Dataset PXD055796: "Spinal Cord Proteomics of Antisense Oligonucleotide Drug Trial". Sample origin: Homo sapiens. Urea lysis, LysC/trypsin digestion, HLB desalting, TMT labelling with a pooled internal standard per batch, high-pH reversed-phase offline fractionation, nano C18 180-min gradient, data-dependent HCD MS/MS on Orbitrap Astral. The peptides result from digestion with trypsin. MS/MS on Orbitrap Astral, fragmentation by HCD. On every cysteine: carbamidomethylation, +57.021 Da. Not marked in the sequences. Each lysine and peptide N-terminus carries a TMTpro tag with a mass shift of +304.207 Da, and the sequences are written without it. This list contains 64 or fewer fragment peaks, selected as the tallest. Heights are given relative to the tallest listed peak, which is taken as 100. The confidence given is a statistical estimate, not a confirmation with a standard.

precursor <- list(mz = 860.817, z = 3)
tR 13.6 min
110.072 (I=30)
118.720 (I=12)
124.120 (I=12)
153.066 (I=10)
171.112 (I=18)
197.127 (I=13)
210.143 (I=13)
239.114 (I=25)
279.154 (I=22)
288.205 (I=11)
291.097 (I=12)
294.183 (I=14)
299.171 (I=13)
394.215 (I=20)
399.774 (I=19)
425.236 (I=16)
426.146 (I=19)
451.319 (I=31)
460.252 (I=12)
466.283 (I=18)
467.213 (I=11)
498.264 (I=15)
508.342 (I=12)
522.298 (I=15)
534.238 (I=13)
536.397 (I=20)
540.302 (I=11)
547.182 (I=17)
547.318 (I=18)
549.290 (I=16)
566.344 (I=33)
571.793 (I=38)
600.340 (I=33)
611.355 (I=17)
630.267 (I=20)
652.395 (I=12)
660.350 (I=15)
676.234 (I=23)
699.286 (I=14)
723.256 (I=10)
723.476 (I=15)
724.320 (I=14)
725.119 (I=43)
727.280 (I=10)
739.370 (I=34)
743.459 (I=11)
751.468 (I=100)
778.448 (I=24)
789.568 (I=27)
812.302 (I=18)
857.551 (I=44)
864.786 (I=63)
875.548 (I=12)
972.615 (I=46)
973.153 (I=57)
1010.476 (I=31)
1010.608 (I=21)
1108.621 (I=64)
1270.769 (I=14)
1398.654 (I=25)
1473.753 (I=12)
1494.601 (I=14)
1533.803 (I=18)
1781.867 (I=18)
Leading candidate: FSLVPMEHYSLPPVIDK (90%)
Monoisotopic mass: 2579.4319 Da; Backbone bonds with an ion: 7 of 16; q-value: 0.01; Species: Homo sapiens; Neutral mass: 2579.429 Da; Residues the ladder does not order: F1-L3, P5-E7, H8-L11, P13-I15
Fragment ions: imm H (110.072), int(PPV) (294.183), int(PVID) (425.236), y1 (451.319), y2 (566.344), b3 (652.395), a4 (723.476), b10-H2O²⁺ (739.370), b4 (751.468), y5-H2O (857.551), y5 (875.548), y6 (972.615), b7 (1108.621)